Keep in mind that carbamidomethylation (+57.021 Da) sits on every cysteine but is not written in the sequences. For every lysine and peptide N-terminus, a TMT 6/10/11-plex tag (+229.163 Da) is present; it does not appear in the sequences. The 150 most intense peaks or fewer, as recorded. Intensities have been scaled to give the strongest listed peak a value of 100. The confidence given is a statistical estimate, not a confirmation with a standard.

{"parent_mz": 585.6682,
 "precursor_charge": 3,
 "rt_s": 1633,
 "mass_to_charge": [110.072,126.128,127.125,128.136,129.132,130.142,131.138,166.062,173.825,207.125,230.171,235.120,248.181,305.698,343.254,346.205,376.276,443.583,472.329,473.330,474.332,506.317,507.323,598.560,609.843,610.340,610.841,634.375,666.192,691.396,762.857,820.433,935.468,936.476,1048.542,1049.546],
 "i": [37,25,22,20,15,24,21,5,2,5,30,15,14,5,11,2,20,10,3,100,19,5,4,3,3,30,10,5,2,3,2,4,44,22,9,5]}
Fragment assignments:
y1+ 376.28
y2+ 473.33
y3++ 305.70
b1+ 343.25
b2+ 506.32
b3+ 634.38
b4+ 691.40
b5+ 820.43
b6+ 935.47
b7+ 1048.54
internal PH-CO 207.13
internal PH 235.12
immonium H 110.07
intact tag 230.17
tag reporter 126.13
tag reporter 127.13
tag reporter 128.14
tag reporter 129.13
tag reporter 130.14
tag reporter 131.14
y2+ isotope 474.33
b2+ isotope 507.32
b6+ isotope 936.48
b7+ isotope 1049.55
Sequence: IYQGEDLPHPK
Chance of being right: 0.99
Runners-up: n/a
Mods: only the fixed ones | Calculated monoisotopic mass: 1753.9769 Da | Explained intensity: 84% | Bonds covered: 10 of 10 | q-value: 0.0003 | Species: Homo sapiens

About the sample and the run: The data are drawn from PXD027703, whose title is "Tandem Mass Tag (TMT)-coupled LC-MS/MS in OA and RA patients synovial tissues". The sample was prepared from Homo sapiens. Experimental condition: run type: fraction series; material: synovial tissue; mixed groups: rheumatoid arthritis pools and osteoarthritis pools; extract: high pH reversed-phase peptide fraction. Enzymatic digestion was performed using trypsin. Instrument: Q Exactive, HCD.